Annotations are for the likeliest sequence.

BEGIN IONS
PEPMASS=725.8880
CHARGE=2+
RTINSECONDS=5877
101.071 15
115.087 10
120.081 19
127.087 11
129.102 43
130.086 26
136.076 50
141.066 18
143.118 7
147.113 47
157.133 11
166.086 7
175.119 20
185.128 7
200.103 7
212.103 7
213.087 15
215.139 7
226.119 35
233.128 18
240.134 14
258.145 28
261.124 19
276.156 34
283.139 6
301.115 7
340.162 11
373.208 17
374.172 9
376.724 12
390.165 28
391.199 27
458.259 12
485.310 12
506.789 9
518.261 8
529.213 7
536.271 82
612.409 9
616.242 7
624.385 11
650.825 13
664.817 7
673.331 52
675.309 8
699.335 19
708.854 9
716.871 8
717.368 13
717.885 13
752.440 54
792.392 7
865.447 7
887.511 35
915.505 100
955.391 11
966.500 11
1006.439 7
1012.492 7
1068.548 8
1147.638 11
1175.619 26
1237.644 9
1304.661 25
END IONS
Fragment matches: 147.113 y1, 276.156 y2, 536.271 y4, 699.335 y5, 1237.644 y10, 624.385 b5, 752.440 b6, 376.724 b6++, 915.505 b7, 458.259 b7++, 1175.619 b9, 1304.661 b10, 129.102 y1-H2O, 130.086 y1-NH3, 258.145 y2-H2O, 518.261 y4-H2O, 887.511 a7, 717.368 precursor-NH3++, 215.139 internal IT, 233.128 internal YP-CO, 261.124 internal YP, 390.165 internal PYE, 391.199 internal VQY, 101.071 immonium Q, 136.076 immonium Y
What it could be:
1) [Carbamidomethyl]-RPITVQYPYEK - 0.65
Neutral mass: 1449.761 Da

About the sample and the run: Conditions of this sample: organism: Synechococcus; treatment: cyanophage infection. Enzyme: trypsin. Spectra from Q Exactive, fragmentation method HCD.